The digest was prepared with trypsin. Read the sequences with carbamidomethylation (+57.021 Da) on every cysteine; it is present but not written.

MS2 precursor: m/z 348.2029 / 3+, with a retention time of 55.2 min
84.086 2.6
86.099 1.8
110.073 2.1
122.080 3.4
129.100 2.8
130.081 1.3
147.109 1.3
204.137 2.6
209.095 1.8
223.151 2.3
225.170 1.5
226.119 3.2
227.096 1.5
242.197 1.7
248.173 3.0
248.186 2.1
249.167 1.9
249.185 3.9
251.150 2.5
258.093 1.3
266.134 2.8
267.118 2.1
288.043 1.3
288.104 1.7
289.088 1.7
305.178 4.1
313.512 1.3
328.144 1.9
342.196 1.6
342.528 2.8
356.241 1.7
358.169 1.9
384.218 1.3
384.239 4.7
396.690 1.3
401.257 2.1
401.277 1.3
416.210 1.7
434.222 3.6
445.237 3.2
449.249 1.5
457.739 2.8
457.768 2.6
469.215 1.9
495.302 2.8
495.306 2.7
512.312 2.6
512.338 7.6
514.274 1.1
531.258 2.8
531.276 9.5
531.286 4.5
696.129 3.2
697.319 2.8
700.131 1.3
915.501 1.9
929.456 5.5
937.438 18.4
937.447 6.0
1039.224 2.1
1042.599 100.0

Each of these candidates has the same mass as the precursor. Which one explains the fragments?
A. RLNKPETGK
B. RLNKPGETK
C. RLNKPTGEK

It's A: RLNKPETGK.

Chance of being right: 99%
Marked peaks: 204.137 is y2 | 305.178 is y3 | 434.222 is y4 | 531.276 is y5 | 384.239 is b3 | 512.338 is b4 | 416.210 is y4-H2O | 495.302 is b4-NH3 | 242.197 is a2 | 356.241 is a3 | 342.196 is prec-H2O^3 | 342.528 is prec-NH3^3 | 1042.599 is prec | 86.099 is immonium L/I